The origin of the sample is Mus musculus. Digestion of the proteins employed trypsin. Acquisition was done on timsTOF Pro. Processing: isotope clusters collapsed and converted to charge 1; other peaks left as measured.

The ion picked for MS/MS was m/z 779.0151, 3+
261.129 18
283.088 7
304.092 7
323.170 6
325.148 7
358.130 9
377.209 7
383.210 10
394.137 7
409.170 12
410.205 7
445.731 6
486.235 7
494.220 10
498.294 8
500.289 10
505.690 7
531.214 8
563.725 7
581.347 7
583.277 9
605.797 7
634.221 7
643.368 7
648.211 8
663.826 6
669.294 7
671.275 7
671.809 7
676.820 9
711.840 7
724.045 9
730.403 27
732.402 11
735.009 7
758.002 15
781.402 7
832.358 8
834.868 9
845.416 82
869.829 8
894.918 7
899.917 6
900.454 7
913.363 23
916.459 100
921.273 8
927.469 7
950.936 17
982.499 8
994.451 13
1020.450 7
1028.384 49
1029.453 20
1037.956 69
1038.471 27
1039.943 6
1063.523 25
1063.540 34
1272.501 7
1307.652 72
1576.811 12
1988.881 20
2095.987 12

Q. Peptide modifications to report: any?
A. Yes. Present: oxidation on M1.

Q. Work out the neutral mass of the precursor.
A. 2334.023 Da, obtained as 3 × (m/z − 1.00728).

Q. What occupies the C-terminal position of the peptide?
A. Arginine, i.e. R.

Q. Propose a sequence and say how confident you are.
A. M[+15.9949]LSSSFEDDPFFADSFLAHR
Certainty: high, 99%
Lower-ranked matches: none close

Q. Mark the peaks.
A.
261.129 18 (b2)
283.088 7 (unknown)
304.092 7 (unknown)
323.170 6 (unknown)
325.148 7 (unknown)
358.130 9 (unknown)
377.209 7 (unknown)
383.210 10 (y3)
394.137 7 (unknown)
409.170 12 (internal-SSSF)
410.205 7 (unknown)
445.731 6 (unknown)
486.235 7 (unknown)
494.220 10 (unknown)
498.294 8 (unknown)
500.289 10 (unknown)
505.690 7 (unknown)
531.214 8 (unknown)
563.725 7 (unknown)
581.347 7 (unknown)
583.277 9 (unknown)
605.797 7 (y10^2+)
634.221 7 (unknown)
643.368 7 (y5)
648.211 8 (unknown)
663.826 6 (unknown)
669.294 7 (b6)
671.275 7 (unknown)
671.809 7 (unknown)
676.820 9 (unknown)
711.840 7 (y12^2+)
724.045 9 (unknown)
730.403 27 (y6)
732.402 11 (unknown)
735.009 7 (unknown)
758.002 15 (unknown)
781.402 7 (unknown)
832.358 8 (unknown)
834.868 9 (unknown)
845.416 82 (y7)
869.829 8 (unknown)
894.918 7 (unknown)
899.917 6 (unknown)
900.454 7 (unknown)
913.363 23 (b8)
916.459 100 (y8)
921.273 8 (unknown)
927.469 7 (unknown)
950.936 17 (y16^2+)
982.499 8 (unknown)
994.451 13 (y17^2+)
1020.450 7 (unknown)
1028.384 49 (b9)
1029.453 20 (y18-17^2+)
1037.956 69 (y18^2+)
1038.471 27 (unknown)
1039.943 6 (unknown)
1063.523 25 (unknown)
1063.540 34 (y9)
1272.501 7 (b11)
1307.652 72 (y11)
1576.811 12 (unknown)
1988.881 20 (unknown)
2095.987 12 (unknown)

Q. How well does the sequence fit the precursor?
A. Referenced to the computed m/z of 779.0160, the error is -1.2 ppm.